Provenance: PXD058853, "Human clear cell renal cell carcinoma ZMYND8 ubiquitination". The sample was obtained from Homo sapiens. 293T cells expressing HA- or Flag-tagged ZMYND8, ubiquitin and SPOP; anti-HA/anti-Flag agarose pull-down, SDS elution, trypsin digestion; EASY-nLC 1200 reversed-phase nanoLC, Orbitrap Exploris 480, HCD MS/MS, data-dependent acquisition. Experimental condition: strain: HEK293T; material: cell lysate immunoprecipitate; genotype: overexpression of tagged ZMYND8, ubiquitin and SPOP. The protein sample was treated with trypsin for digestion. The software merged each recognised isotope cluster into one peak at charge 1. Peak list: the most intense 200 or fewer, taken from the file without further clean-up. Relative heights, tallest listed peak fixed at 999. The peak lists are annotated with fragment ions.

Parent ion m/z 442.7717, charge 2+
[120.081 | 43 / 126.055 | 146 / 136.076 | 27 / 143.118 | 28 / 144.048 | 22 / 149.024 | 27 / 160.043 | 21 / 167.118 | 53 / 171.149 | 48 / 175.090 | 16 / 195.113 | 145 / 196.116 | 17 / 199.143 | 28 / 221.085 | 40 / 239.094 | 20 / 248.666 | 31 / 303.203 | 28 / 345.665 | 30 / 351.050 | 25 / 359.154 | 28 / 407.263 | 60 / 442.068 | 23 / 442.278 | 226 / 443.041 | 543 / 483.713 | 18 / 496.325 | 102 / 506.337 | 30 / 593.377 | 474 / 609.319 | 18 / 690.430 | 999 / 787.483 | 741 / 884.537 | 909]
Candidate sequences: unidentified
Measured neutral mass: 883.529 Da